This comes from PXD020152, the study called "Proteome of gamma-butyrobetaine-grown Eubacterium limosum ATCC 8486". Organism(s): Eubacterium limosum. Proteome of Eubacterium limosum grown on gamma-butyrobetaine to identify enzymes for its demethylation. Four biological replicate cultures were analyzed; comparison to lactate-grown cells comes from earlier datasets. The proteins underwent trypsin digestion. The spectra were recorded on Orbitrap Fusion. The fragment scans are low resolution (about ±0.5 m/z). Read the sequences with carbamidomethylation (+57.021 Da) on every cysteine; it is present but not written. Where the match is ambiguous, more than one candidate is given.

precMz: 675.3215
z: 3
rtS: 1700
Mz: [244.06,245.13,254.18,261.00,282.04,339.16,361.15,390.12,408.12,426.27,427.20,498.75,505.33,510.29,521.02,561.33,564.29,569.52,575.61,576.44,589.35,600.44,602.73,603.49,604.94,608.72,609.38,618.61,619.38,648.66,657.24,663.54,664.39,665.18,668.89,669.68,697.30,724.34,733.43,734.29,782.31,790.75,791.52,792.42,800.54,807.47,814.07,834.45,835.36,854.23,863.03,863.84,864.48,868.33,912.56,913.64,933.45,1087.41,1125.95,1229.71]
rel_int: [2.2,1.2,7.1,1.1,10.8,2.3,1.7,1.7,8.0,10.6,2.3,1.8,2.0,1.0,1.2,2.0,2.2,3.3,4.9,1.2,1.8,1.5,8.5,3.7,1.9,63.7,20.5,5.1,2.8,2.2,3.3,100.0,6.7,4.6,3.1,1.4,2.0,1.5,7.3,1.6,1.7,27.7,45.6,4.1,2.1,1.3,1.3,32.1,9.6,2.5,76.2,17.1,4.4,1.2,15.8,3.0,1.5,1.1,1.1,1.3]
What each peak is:
282.04  b3-H2O+
339.16  b4-H2O+
426.27  b5-H2O+
427.20  b5-H2O+ isotope
575.61  y15+++
602.73  y16-H2O+++ or y5+
608.72  y16+++
609.38  y10-H2O++
618.61  y10++
668.89  y11++
733.43  y12++
790.75  y13++
834.45  y14++
863.03  y15++
912.56  y16++
Call: EAVGSDETDEEFLLKGER
Conf.: 0.99
Modifications: none
Matched intensity: 52%
Backbone bonds with an ion: 7 of 17